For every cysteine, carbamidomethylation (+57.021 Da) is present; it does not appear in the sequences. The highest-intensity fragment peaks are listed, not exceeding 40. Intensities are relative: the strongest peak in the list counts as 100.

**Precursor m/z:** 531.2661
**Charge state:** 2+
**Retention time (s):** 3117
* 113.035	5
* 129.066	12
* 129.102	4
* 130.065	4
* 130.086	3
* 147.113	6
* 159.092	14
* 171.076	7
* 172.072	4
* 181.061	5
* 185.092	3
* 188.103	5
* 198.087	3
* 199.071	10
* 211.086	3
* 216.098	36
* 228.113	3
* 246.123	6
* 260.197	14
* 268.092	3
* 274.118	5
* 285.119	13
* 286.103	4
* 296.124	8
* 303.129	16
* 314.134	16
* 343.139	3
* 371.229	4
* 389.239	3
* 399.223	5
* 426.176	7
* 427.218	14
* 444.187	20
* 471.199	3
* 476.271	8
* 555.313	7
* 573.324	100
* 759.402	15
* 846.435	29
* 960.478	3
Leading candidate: TNSWPSELK (very high)
Mods: none
Error: -1.2 ppm
Explained intensity: 81%
Backbone bonds with an ion: 8 of 8
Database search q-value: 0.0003
Neutral mass: 1060.518 Da
Identified fragments: y1-H2O = 129.102; y1-NH3 = 130.086; y1 = 147.113; imm W = 159.092; int. PS = 185.092; a2 = 188.103; b2-H2O = 198.087; b2-NH3 = 199.071; b2 = 216.098; int. SW-CO = 246.123; y2 = 260.197; int. SW = 274.118; b3-H2O = 285.119; b3-NH3 = 286.103; int. PSE-H2O = 296.124; b3 = 303.129; int. PSE = 314.134; y3-H2O = 371.229; y3 = 389.239; int. PSEL = 427.218; b4-H2O = 471.199; y4 = 476.271; y5-H2O = 555.313; y5 = 573.324; y6 = 759.402; y7 = 846.435; y8 = 960.478

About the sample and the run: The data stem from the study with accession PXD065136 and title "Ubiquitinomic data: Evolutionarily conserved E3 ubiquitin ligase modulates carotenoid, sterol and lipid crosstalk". Sample species: Phaffia rhodozyma. Conditions of this sample: strain: CBS 6938; material: cells; time: 12 h culture; extract: K-ε-GG ubiquitin remnant peptide enrichment. Peptides were produced with trypsin as the protease. Spectra from Q Exactive HF-X, fragmentation method HCD.